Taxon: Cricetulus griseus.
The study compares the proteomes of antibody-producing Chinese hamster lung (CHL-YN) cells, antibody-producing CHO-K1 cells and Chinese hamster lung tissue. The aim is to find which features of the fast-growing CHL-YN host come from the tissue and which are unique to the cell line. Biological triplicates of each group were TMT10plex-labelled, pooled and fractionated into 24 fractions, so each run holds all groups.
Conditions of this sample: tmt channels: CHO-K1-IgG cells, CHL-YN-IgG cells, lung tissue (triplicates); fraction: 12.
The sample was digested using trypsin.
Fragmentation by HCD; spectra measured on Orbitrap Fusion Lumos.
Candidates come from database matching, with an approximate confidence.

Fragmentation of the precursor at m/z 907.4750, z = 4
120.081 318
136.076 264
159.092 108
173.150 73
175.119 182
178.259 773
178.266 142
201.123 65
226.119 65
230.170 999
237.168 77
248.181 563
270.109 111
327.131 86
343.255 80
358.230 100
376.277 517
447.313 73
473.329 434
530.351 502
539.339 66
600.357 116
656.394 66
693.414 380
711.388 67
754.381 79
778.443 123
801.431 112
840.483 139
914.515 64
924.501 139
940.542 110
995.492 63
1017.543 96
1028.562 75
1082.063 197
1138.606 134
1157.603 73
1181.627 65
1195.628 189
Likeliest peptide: (tmt)-QLENSLNEFGEK(tmt)WELNPGDGAFYGPK(tmt)
Assignment confidence: confident
Modified residues: a TMT 6/10/11-plex tag on the N-terminus, a TMT 6/10/11-plex tag on K12 and a TMT 6/10/11-plex tag on K26
Formula: C157[13C]12H251N36[15N]3O49
Error: +1.3 ppm
Cleavages seen: 16 of 25
Organism: Cricetulus griseus
Neutral mass: 3625.871 Da
Order not fixed by the main ion series: L2-E3, N4-S5, F9-K12, P17-A21
Annotation: 120.081 F immonium, 136.076 Y immonium, 159.092 W immonium, 201.123 int SL, 230.170 cleaved tag, 237.168 y2²⁺, 270.109 int PGD, 327.131 int PGDG, 358.230 b1, 376.277 y1, 473.329 y2, 530.351 y3, 600.357 b3, 693.414 y4, 801.431 b5, 840.483 y5, 914.515 b6, 924.501 b12²⁺, 1017.543 b13²⁺, 1028.562 b7, 1082.063 b14²⁺, 1138.606 b15²⁺, 1157.603 b8, 1195.628 b16²⁺